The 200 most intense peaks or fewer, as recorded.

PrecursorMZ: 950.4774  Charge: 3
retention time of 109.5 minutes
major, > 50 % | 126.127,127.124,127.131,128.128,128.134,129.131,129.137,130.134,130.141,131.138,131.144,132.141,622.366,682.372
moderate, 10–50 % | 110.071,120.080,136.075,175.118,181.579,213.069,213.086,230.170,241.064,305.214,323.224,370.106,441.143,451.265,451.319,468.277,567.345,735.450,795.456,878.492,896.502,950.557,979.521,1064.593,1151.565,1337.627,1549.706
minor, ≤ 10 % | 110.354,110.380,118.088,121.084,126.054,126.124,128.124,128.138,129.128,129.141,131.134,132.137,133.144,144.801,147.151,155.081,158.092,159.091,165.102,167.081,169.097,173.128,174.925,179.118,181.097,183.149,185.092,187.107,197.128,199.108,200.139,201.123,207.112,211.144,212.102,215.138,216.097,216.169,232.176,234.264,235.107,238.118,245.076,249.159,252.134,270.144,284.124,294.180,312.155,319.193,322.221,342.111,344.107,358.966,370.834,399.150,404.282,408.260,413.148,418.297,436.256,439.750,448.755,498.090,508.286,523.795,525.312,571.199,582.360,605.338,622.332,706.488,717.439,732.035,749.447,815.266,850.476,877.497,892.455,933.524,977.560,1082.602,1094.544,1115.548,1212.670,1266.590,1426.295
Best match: (+304.21)-YVDLTVSFAPDADGDEDLPGPPVR 0.99
Modifications: a TMTpro tag on the N-terminus | Precursor error: +0.4 ppm | Explained intensity: 78% | Organism: Mus musculus | Observed mass: 2848.410 Da | Residues the ladder does not order: V6-S7, F8-A9, P10-D11, G20-V23
Ion assignments:
mz,ion
175.118,y1 +R
525.312,y5
622.366,y6 +P
735.450,y7 +L
850.476,y8 +D
979.521,y9 +E
1094.544,y10 +D
1151.565,y11 +G
1266.590,y12 +D
1337.627,y13 +A
1549.706,y15 +PD
468.277,b1 +(+304.21)-Y
567.345,b2 +V
682.372,b3 +D
795.456,b4 +L
896.502,b5 +T
1082.602,b7 +VS
158.092,y1-NH3
451.265,y4-NH3
508.286,y5-NH3
605.338,y6-NH3
878.492,b5-H2O
977.560,b6-H2O
1064.593,b7-H2O
155.081,int. PG
169.097,int. AP
173.128,int. TV-CO
183.149,int. LP-CO
185.092,int. PD-CO
187.107,int. VS
197.128,int. PV
201.123,int. TV
207.112,int. SF-CO
211.144,int. LP
213.086,int. PD
215.138,int. LT
235.107,int. SF
245.076,int. DE
252.134,int. PGP
284.124,int. APD
294.180,int. PPV
399.150,int. PDAD
571.199,int. PDADGD
120.080,immonium F
136.075,immonium Y
305.214,cleaved tag
126.124,tag reporter
126.127,tag reporter
127.124,tag reporter
127.131,tag reporter
128.124,tag reporter
128.128,tag reporter
128.134,tag reporter
128.138,tag reporter
129.128,tag reporter
129.131,tag reporter
129.137,tag reporter
129.141,tag reporter
130.134,tag reporter
130.141,tag reporter
131.134,tag reporter
131.138,tag reporter
131.144,tag reporter
132.137,tag reporter
132.141,tag reporter
133.144,tag reporter
121.084,immonium F iso1

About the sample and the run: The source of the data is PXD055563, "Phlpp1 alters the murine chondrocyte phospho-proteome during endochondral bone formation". The sample under study is from Mus musculus. Sample details: material: chondrocytes; extract: total protein (unenriched); fraction: 10. The protease here was trypsin. Instrument: Orbitrap Fusion Lumos.